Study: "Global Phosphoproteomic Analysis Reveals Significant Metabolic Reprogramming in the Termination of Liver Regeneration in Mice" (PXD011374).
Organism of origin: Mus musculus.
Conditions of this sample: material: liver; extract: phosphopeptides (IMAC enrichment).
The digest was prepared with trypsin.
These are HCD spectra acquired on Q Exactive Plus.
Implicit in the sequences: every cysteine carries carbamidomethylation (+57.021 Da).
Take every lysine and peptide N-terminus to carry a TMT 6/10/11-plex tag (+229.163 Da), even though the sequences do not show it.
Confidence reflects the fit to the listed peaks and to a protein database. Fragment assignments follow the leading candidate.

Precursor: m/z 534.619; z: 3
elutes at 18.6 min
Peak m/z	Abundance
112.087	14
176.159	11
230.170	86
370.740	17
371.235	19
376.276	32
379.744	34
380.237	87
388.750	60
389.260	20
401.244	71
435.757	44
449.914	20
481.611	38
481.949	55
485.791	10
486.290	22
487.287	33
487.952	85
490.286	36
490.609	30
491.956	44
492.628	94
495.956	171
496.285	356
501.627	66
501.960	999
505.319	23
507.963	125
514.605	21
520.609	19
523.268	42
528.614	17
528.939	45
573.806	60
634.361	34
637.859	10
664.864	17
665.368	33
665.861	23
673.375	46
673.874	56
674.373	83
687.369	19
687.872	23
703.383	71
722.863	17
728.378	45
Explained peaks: 376.276 (y1), 505.319 (y2), 634.361 (y3), 401.244 (b5²⁺), 703.383 (y4-H3PO4), 435.757 (b6-H3PO4²⁺), 501.960 (precursor-H3PO4³⁺), 528.614 (precursor-H2O³⁺), 528.939 (precursor-NH3³⁺), 112.087 (imm R-NH3), 230.170 (cleaved tag)
Best candidate: TASRRS(ph)EEK
Certainty: medium
Other possibilities: T(ph)ASRRSEEK [very low]; TAS(ph)RRSEEK [very low]
The site of the modification is ambiguous.
From protein: Putative RNA-binding protein Luc7-like 1 (Luc7l, Q9CYI4) | Species: Mus musculus